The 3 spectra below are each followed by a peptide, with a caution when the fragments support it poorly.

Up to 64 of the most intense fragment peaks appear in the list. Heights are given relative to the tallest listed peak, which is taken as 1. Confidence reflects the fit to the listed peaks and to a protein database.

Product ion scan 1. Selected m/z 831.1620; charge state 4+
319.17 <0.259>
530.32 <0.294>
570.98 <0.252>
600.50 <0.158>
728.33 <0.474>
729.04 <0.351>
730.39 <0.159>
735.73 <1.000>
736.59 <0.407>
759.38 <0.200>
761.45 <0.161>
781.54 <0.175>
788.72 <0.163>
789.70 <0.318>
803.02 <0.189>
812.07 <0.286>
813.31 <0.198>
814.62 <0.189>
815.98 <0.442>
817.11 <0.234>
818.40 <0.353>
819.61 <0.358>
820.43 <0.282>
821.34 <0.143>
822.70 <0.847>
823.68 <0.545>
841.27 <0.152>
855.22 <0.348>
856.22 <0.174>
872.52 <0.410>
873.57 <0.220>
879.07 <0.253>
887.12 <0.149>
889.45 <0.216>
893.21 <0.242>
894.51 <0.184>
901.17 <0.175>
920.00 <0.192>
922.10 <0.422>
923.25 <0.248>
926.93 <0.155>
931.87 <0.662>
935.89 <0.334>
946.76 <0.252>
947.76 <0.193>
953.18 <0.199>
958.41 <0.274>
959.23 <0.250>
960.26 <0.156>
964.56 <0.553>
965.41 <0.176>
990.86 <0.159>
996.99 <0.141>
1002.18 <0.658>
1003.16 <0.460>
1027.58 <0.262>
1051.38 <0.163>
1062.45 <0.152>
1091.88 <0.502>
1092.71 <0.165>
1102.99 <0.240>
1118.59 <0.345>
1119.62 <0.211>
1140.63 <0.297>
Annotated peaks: {"735.73": "y21^3", "931.87": "b26^3", "964.56": "y27^3", "872.52": "y8", "855.22": "b24^3 or y24^3", "1118.59": "b10", "530.32": "y5", "319.17": "b3", "946.76": "y18^2", "1102.99": "y21^2", "873.57": "y8 isotope", "1119.62": "b10 isotope", "759.38": "y7", "600.50": "y11^2", "1062.45": "b20^2"}
Peptide candidates:
- NGFIQSLKDDPSQSANVLGEAQKLNDSQAPK with a sodium ion in place of a proton (+21.982 Da); the site is not settled (confidence 40%)

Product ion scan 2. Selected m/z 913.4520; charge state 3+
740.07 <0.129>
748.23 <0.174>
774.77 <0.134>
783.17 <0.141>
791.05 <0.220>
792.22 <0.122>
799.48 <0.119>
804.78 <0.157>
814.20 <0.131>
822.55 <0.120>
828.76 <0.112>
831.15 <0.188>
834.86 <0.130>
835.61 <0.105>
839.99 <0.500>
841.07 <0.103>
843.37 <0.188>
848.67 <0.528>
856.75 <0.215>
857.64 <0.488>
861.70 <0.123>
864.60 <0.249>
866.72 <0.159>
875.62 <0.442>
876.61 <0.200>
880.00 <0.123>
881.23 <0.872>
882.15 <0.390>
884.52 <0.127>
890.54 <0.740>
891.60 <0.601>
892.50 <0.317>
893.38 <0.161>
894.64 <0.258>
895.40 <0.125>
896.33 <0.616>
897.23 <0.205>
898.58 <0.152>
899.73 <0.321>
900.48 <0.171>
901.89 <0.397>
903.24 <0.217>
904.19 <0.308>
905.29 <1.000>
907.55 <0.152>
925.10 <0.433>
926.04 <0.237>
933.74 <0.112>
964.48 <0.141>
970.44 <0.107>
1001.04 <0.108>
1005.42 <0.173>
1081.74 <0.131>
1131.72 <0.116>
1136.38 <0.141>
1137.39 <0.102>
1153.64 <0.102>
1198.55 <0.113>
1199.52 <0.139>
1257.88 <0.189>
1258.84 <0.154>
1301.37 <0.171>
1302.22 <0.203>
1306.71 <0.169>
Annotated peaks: nothing assigned
Peptide candidates: unknown

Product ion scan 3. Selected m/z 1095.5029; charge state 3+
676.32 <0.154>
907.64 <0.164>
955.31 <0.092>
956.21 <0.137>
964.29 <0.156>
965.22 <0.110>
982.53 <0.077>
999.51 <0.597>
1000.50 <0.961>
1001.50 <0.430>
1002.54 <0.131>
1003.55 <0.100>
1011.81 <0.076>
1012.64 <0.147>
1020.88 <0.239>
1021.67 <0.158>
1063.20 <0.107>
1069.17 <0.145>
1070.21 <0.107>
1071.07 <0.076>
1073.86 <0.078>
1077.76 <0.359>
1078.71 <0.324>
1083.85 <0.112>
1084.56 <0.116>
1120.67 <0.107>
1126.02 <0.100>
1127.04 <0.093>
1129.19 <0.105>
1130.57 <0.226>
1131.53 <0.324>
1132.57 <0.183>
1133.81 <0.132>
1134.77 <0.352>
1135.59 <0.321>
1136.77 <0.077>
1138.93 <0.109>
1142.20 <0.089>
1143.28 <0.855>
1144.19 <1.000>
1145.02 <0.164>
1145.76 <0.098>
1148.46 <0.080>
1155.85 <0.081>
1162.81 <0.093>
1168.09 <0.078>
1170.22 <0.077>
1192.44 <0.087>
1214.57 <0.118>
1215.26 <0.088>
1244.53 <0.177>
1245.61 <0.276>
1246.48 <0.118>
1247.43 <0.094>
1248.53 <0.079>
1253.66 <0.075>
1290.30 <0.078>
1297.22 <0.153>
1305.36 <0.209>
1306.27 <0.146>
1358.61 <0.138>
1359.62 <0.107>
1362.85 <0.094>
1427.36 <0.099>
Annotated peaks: {"1000.50": "y8", "1143.28": "b19^2", "1001.50": "y8 isotope", "1077.76": "b18^2", "1131.53": "y9", "1245.61": "y10", "1305.36": "y21^2 or b22^2", "1132.57": "y9 isotope", "907.64": "b15^2", "964.29": "b16^2", "676.32": "y5 or b6", "1358.61": "y11", "956.21": "y15^2", "1246.48": "y10 isotope", "1359.62": "y11 isotope", "1427.36": "b24^2", "1362.85": "b23^2"}
Peptide candidates:
- ADNNFNKEQQNAFYEILNMPNLN[+0.9840]EEQR (confidence 55%)
- ADNNFNKEQQNAFYEILNMPN[+0.9840]LNEEQR (confidence 5%)
- ADNNFNKEQQNAFYEILNMPNLNEEQ[+0.9840]R (confidence 5%)
- ADNNFNKEQQN[+0.9840]AFYEILNMPNLNEEQR (confidence 5%)

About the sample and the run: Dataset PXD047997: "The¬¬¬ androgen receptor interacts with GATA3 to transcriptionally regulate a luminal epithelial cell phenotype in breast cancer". Organism: Homo sapiens. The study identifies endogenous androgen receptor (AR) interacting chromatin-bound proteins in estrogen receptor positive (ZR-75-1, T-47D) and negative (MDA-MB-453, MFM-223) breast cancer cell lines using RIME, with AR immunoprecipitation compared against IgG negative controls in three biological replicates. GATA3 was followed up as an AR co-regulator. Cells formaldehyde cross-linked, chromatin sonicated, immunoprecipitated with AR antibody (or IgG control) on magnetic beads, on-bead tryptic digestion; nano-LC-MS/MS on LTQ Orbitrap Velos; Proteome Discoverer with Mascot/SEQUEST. Recorded for this sample: material: breast cancer cell line chromatin; extract: chromatin immunoprecipitation (RIME). Proteins were proteolysed with trypsin. Note that the data were acquired on LTQ Orbitrap Velos with CID fragmentation. Fragment m/z values are accurate only to about 0.5.